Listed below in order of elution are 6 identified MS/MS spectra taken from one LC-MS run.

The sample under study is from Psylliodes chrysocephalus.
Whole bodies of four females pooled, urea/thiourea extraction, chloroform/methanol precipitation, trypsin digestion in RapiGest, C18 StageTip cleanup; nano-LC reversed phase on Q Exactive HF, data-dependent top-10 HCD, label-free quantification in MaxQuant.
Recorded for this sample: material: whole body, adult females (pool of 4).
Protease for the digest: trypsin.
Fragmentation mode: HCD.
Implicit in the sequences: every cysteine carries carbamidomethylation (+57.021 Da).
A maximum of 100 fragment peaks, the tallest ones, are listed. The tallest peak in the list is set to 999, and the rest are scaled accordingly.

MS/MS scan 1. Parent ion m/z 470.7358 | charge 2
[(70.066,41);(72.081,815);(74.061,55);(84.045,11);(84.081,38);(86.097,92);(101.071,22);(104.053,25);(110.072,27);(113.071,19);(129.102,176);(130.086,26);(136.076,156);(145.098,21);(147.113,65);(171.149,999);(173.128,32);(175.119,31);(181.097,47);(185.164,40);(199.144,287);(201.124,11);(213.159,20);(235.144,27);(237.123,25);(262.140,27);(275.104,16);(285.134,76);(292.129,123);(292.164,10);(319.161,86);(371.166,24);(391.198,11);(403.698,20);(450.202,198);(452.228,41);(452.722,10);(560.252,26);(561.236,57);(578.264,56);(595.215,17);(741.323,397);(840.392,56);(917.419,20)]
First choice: VVYQMGDK selected as M+1 (confidence 0.99)
Mods: none
Share of listed intensity explained: 84%
Bond coverage: 7 of 7
Fragment matches: {"171.149": "a2", "72.081": "Imm-V", "741.323": "y6", "199.144": "b2", "450.202": "y4", "129.102": "y1-H2O", "136.076": "Imm-Y", "292.129": "internal-YQ", "319.161": "y3", "147.113": "y1", "561.236": "y5-NH3", "578.264": "y5", "840.392": "y7", "84.081": "Imm-K-NH3", "262.140": "y2", "560.252": "y5-H2O", "130.086": "y1-NH3", "104.053": "Imm-M", "371.166": "y6^2+", "101.071": "Imm-Q", "84.045": "Imm-Q-NH3", "391.198": "internal-VYQ"}

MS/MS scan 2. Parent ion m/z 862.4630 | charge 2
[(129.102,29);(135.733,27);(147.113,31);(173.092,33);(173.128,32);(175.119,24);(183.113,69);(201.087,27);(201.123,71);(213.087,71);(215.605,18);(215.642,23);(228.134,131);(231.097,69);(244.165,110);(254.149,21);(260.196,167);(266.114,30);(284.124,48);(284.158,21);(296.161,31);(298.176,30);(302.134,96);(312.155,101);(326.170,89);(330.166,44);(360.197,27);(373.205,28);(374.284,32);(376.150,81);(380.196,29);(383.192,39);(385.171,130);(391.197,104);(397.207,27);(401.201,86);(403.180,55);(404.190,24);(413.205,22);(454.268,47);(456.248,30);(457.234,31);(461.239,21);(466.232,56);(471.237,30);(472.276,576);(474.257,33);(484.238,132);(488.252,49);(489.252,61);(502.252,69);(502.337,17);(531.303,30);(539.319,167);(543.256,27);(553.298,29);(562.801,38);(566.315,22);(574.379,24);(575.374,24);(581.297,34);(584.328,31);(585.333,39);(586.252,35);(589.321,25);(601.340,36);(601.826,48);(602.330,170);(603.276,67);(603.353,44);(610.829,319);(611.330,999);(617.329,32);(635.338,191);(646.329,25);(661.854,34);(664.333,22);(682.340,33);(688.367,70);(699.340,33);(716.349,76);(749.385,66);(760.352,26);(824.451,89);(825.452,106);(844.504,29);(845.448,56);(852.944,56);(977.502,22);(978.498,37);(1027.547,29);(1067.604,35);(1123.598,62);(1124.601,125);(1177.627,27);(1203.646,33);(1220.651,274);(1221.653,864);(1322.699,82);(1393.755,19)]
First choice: VTEATPPTTPSTPPTPK selected as M+2 (confidence 0.90)
Mods: none
Share of listed intensity explained: 56%
Bond coverage: 9 of 16
Fragment matches: {"611.330": "y12^2+ isotope", "1221.653": "y12 isotope", "610.829": "y12^2+", "1220.651": "y12", "602.330": "y12-H2O^2+ isotope", "539.319": "y5", "484.238": "b5-H2O", "1124.601": "y11 isotope", "244.165": "y2", "825.452": "y8 isotope", "312.155": "b3-H2O", "302.134": "internal-TEA", "824.451": "y8", "401.201": "b4", "201.123": "b2", "502.252": "b5", "183.113": "b2-H2O", "1123.598": "y11", "852.944": "precursor-NH3^2+", "403.180": "internal-TEAT", "601.826": "y12-H2O^2+", "284.124": "internal-TEA-H2O", "330.166": "b3", "383.192": "b4-H2O", "978.498": "b10-H2O isotope", "581.297": "b6-H2O", "474.257": "a5", "173.128": "a2", "296.161": "internal-TPP", "147.113": "y1", "553.298": "y11-H2O^2+", "129.102": "y1-H2O", "373.205": "a4", "397.207": "internal-TPPT", "977.502": "b10-H2O"}

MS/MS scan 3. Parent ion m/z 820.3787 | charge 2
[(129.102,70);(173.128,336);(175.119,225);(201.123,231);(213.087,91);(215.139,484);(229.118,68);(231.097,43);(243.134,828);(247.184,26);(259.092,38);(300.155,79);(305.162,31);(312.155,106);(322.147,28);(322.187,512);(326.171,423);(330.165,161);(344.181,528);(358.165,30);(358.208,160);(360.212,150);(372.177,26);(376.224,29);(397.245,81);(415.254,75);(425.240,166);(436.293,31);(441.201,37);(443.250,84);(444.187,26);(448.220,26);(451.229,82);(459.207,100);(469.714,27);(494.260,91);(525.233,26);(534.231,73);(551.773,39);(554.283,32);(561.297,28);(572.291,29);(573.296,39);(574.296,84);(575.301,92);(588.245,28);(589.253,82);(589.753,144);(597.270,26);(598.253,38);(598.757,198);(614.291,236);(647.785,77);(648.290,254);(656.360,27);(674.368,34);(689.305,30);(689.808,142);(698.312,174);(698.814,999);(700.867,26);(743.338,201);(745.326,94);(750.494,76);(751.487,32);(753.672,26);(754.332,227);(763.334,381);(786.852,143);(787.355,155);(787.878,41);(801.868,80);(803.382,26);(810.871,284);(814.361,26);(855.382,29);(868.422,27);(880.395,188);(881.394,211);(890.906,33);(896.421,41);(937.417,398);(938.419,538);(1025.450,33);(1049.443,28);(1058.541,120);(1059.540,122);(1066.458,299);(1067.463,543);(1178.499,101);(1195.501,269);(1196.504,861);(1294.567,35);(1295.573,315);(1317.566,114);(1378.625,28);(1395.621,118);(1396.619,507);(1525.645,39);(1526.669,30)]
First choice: IETVEEGHEYEFR selected as M+2 (confidence 0.99)
Mods: none
Share of listed intensity explained: 76%
Bond coverage: 11 of 12
Fragment matches: {"698.814": "y11^2+ isotope", "1196.504": "y9 isotope", "243.134": "b2", "1067.463": "y8 isotope", "938.419": "y7 isotope", "344.181": "b3", "322.187": "y2", "1396.619": "y11 isotope", "215.139": "a2", "326.171": "b3-H2O", "937.417": "y7", "173.128": "internal-TV-CO", "1295.573": "y10 isotope", "1066.458": "y8", "1195.501": "y9", "648.290": "y10^2+ isotope", "614.291": "y4", "201.123": "internal-TV", "175.119": "y1", "881.394": "y6 isotope", "743.338": "y5", "598.757": "y9^2+ isotope", "880.395": "y6", "698.312": "y11^2+", "425.240": "b4-H2O", "330.165": "internal-ETV", "589.753": "y9-H2O^2+ isotope", "689.808": "y11-H2O^2+ isotope", "1395.621": "y11", "312.155": "internal-ETV-H2O", "459.207": "internal-ETVE", "213.087": "internal-ET-H2O", "574.296": "b5 2nd isotope", "443.250": "b4", "451.229": "y3", "589.253": "y9-H2O^2+", "647.785": "y10^2+", "415.254": "a4", "229.118": "internal-VE", "231.097": "internal-ET", "573.296": "b5 isotope", "598.253": "y9^2+", "259.092": "internal-EE", "1294.567": "y10", "554.283": "b5-H2O", "305.162": "y2-NH3", "689.305": "y11-H2O^2+", "572.291": "b5", "597.270": "y4-NH3"}

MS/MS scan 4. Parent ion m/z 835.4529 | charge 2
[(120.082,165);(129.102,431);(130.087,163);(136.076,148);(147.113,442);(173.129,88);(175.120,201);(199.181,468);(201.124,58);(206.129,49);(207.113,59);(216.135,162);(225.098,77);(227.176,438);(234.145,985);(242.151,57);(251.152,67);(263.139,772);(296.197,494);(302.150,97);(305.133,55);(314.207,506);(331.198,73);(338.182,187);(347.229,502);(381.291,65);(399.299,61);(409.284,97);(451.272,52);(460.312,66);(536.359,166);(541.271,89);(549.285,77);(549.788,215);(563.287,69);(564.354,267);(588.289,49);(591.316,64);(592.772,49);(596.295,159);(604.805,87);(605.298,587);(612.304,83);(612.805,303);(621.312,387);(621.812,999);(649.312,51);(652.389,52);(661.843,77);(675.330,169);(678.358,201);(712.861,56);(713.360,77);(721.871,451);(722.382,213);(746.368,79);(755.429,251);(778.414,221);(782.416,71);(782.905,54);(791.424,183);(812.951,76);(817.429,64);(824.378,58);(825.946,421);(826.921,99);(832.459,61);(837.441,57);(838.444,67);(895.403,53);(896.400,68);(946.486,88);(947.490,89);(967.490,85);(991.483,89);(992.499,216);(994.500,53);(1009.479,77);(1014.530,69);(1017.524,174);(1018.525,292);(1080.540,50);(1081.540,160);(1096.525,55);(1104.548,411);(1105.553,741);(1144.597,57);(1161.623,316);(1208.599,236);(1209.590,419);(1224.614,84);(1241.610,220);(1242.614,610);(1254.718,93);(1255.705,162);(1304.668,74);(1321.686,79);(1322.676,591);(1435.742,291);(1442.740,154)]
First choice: LLSIHSADENQIISK selected as M+2 (confidence 0.99)
Mods: none
Share of listed intensity explained: 56%
Bond coverage: 12 of 14
Fragment matches: {"621.812": "y11^2+ isotope", "234.145": "y2", "1105.553": "y10 isotope", "1242.614": "y11 isotope", "314.207": "b3", "347.229": "y3", "296.197": "b3-H2O", "199.181": "a2", "147.113": "y1", "227.176": "b2", "129.102": "y1-H2O", "825.946": "precursor-NH3^2+", "1104.548": "y10", "621.312": "y11^2+", "612.805": "y11-NH3^2+", "1018.525": "y9 isotope", "564.354": "b5", "1208.599": "b11", "1241.610": "y11", "338.182": "internal-SIH", "1017.524": "y9", "536.359": "a5", "130.087": "y1-NH3", "216.135": "y2-H2O", "1081.540": "b10 isotope", "596.295": "b11-NH3^2+", "409.284": "b4-H2O", "947.490": "y8 isotope", "946.486": "y8", "604.805": "b11^2+", "612.304": "y11-H2O^2+", "1321.686": "b12", "713.360": "y13-NH3^2+ isotope", "1304.668": "b12-NH3", "838.444": "b8 isotope", "460.312": "y4", "837.441": "b8", "712.861": "y13-NH3^2+", "1080.540": "b10"}

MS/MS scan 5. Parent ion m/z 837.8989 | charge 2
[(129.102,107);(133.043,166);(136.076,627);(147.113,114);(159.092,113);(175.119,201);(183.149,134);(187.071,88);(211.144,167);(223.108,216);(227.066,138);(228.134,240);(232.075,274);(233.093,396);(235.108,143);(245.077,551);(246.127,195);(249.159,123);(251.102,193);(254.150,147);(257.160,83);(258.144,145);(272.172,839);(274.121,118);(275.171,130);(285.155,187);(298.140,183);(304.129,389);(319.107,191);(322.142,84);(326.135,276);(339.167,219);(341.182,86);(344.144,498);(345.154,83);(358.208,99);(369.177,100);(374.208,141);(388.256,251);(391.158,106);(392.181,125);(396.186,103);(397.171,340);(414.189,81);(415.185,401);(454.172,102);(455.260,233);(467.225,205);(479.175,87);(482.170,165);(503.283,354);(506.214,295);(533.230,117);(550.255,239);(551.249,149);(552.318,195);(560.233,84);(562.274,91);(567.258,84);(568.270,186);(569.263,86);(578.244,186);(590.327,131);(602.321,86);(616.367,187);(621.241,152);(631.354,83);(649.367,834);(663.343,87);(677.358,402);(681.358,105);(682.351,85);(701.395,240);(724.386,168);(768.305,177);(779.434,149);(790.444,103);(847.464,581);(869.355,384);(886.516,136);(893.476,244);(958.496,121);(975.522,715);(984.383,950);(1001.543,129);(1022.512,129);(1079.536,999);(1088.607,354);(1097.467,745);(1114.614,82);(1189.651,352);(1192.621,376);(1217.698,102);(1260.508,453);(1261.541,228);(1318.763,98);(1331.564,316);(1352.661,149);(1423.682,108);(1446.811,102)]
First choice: YSACLGENYLDLQK selected as M+1 (confidence 0.99)
Mods: only the fixed ones
Share of listed intensity explained: 27%
Bond coverage: 12 of 13
Fragment matches: {"1079.536": "y9", "136.076": "Imm-Y", "233.093": "b2-H2O", "304.129": "b3-H2O", "1192.621": "y10", "503.283": "y4", "388.256": "y3", "893.476": "y7", "223.108": "a2", "251.102": "b2", "319.107": "internal-SAC", "616.367": "y5", "133.043": "Imm-C(cam)", "482.170": "b4", "1352.661": "y11", "779.434": "y6", "258.144": "y2-NH3", "275.171": "y2", "1022.512": "y8", "392.181": "internal-YLD", "147.113": "y1", "1423.682": "y12", "129.102": "y1-H2O", "454.172": "a4", "322.142": "b3", "257.160": "y2-H2O"}

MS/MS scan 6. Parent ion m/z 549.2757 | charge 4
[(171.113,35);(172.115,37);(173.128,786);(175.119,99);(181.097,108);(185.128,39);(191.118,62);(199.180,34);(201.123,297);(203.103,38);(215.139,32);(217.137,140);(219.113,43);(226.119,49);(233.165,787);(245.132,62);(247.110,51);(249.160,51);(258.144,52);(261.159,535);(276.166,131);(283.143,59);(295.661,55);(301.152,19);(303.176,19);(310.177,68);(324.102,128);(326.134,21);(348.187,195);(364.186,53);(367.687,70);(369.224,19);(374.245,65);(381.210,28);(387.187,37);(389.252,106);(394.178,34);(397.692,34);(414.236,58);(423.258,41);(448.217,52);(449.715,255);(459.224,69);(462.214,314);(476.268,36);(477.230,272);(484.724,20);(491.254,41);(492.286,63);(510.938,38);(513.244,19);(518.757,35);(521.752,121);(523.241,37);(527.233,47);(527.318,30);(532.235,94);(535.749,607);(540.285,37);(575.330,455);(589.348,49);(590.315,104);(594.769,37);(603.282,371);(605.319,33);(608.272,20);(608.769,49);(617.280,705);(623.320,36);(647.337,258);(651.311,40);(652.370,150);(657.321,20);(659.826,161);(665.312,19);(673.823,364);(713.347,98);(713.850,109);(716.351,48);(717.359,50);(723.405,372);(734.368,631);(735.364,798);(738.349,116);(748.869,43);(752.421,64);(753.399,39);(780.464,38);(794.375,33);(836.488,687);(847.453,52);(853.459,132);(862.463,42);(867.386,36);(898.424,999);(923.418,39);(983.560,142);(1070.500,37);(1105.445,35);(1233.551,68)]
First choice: KADNIDHEFYLISGLESNK selected as M+1 (confidence 0.99)
Mods: none
Share of listed intensity explained: 33%
Bond coverage: 12 of 18
Fragment matches: {"617.280": "b10^2+", "734.368": "y7", "535.749": "b9^2+", "261.159": "y2", "673.823": "b11^2+", "462.214": "b8^2+", "477.230": "y4", "647.337": "y6", "348.187": "y3", "590.315": "y5", "367.687": "y7^2+", "459.224": "y4-H2O", "1233.551": "b10", "295.661": "y5^2+", "258.144": "internal-ISG", "847.453": "y8", "717.359": "y7-H2O isotope", "608.769": "b10-NH3^2+", "716.351": "y7-H2O", "527.233": "b9-NH3^2+", "923.418": "b8", "387.187": "internal-SGLE", "1070.500": "b9", "397.692": "b7^2+", "794.375": "b7", "608.272": "b10-H2O^2+", "657.321": "b6"}